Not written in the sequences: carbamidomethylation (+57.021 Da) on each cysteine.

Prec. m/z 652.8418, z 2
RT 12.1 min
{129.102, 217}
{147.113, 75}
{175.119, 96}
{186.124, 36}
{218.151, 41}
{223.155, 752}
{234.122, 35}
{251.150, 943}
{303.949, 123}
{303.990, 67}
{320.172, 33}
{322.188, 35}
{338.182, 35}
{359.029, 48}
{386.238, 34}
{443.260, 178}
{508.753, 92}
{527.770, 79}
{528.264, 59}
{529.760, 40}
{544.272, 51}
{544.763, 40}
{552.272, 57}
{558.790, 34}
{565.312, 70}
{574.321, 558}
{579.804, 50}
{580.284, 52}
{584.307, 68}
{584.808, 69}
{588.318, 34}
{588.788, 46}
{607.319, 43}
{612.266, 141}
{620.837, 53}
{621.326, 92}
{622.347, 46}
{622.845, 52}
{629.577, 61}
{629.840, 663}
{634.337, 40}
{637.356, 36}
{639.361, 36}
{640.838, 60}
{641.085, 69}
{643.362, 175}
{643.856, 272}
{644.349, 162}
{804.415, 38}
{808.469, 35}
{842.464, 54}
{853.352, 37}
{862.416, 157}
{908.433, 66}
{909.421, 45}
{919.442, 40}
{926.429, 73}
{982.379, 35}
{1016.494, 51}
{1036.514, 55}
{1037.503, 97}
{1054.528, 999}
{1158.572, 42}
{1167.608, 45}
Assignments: 147.113: y1 +K, 218.151: y2 +A, 386.238: y4 +PA, 443.260: y5 +G, 842.464: y8 +RQD, 1054.528: y10 +PD, 527.770: y10^2+, 1167.608: y11 +L, 584.307: y11^2+, 251.150: b2 +HL, 862.416: b7, 919.442: b8 +G, 1016.494: b9 +P, 508.753: b9^2+, 544.272: b10^2+ +A, 1158.572: b11 +A, 129.102: y1-H2O, 1036.514: y10-H2O, 1037.503: y10-NH3, 223.155: a2, 584.808: y11^2+ isotope
Sequence: HLPDRQDGPAAK
Chance of being right: 99%
Molecular formula: C55H89N19O18
Theoretical neutral mass: 1303.6633 Da
Share of listed intensity explained: 52%
Residues the ladder does not order: P3-D4, R5-D7

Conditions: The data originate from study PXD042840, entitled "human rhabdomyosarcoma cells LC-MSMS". Material from Homo sapiens was analysed. Recorded for this sample: run type: blank. Digestion: trypsin. Recorded with HCD fragmentation (instrument: Q Exactive HF).